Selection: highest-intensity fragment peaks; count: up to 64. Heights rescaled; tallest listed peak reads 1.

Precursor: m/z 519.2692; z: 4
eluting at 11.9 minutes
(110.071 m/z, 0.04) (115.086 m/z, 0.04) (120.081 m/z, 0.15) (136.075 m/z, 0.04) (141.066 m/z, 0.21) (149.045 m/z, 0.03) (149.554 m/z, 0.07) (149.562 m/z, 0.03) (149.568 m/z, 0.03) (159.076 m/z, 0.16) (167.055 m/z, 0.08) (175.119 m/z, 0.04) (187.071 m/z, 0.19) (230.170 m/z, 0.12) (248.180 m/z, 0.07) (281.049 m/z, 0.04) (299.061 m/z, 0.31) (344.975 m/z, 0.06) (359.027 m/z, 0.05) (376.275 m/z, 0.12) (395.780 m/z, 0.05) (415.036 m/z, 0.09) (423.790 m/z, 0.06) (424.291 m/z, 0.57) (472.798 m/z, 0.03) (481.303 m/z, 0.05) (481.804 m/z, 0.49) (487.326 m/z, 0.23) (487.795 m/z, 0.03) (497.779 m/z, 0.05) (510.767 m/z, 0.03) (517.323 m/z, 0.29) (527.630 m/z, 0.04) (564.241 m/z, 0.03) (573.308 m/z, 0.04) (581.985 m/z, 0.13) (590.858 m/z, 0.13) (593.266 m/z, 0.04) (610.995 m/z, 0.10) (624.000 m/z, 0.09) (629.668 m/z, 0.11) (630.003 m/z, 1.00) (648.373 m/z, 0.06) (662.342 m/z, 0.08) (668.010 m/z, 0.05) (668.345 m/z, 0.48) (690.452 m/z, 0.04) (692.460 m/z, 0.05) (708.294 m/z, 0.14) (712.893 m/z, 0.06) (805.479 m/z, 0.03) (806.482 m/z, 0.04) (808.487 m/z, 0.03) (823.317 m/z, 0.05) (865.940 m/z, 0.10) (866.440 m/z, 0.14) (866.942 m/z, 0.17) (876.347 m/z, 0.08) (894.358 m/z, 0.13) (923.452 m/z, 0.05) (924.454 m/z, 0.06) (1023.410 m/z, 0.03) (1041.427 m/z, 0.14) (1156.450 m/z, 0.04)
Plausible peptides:
1. ADGSYREDFADGGK(+229.16)K(+229.16): 0.99
Formula: C84[13C]8H142N22[15N]2O30; Monoisotopic mass: 2073.0533 Da; Precursor mass error: -2.7 ppm; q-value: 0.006; Taxon: Chaetomium thermophilum; Residues whose order the peaks leave open: G13-K14
Peak annotations: y1 (376.28); y3^2 (395.78); y4^2 (424.29); y5^2 (481.80); y6^2 (517.32); y7^2 (590.86); y8^2 (648.37); y9^2 (712.89); y10^3 (527.63); y11^3 (581.99); y12^3 (611.00); y13^3 (630.00); y14^3 (668.35); b2 (187.07); b8 (894.36); b9 (1041.43); y5-18^2 (472.80); b8-18 (876.35); b9-18 (1023.41); a2 (159.08); internal YRED (564.24); Imm-F (120.08); Imm-Y (136.08); tag ion (230.17)

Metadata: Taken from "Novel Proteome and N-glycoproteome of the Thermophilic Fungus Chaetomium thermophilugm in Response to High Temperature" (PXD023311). Sample: Thermochaetoides thermophila. Conditions of this sample: strain: CGMCC 3.17990; material: mycelium; medium: CCM medium; time: 3 days growth; temperature: 30, 50 and 55 °C mixed in one TMT set; fraction: 4. Proteolytic enzyme: trypsin. The fragmentation method was HCD, and the measurements were made on Q Exactive Plus.